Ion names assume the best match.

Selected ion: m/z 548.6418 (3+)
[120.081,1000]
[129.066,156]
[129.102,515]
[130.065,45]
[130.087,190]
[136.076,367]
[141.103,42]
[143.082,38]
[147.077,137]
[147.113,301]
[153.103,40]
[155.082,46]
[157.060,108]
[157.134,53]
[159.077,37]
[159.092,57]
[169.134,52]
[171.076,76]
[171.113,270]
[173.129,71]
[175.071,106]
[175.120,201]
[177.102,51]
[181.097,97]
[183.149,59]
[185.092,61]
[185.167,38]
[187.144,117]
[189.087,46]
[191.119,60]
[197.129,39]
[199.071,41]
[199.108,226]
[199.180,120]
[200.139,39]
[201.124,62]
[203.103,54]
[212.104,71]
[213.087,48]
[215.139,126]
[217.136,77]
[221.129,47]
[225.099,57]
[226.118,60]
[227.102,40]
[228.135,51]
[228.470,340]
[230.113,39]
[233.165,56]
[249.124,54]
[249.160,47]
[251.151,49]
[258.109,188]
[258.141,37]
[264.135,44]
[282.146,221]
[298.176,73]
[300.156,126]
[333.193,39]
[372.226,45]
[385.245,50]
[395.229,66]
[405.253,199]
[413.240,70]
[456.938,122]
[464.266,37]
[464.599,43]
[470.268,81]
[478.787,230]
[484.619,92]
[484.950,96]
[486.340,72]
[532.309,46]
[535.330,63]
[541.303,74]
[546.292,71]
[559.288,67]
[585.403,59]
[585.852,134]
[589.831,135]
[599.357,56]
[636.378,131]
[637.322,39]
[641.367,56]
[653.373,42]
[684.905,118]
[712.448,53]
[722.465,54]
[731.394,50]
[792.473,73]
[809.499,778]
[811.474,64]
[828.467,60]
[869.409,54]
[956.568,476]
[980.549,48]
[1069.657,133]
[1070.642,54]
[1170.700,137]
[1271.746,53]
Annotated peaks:
immonium F: 120.08
y(1)-18: 129.10
y(1)-17: 130.09
a(2): 147.08
y(1): 147.11
b(2)-18: 157.06
int(ST-18): 171.08
int(TP-28): 171.11
b(2): 175.07
int(TP-18): 181.10
int(TT-18): 185.09
int(TI-28): 187.14
int(ST): 189.09
int(TI-18): 197.13
int(TP): 199.11
int(TT): 203.10
int(TI): 215.14
int(PQ): 226.12
b(3)-18: 258.11
y(2)-17: 258.14
int(TPT-18): 282.15
int(TPT): 300.16
y(3): 372.23
y(7)^2: 405.25
int(PTTI): 413.24
y(12)^3: 456.94
y(8)^2: 478.79
y(9)^2: 535.33
y(10)^2: 585.85
y(5): 599.36
y(11)^2: 636.38
y(12)^2: 684.91
y(6): 712.45
y(7)-17: 792.47
y(7): 809.50
y(8): 956.57
y(9): 1069.66
y(10): 1170.70
y(11): 1271.75
Likeliest peptide: SSTPTTIFPIRAPQK, probability 99%
Modifications: none | Monoisotopic mass: 1642.9043 Da | Precursor error: -0.4 ppm | Share of listed intensity explained: 62% | Cleavages seen: 11 of 14 | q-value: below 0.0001 | Protein's organism: Homo sapiens | Observed mass: 1642.904 Da

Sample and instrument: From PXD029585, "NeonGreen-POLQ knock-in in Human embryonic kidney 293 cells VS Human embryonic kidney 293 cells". The sample analysed here came from Homo sapiens. Sample conditions: strain: HEK-293T; material: nuclear extract; extract: mNeonGreen-Trap immunoprecipitation. The protease here was trypsin. Note that the data were acquired on Orbitrap Exploris 480 with HCD fragmentation.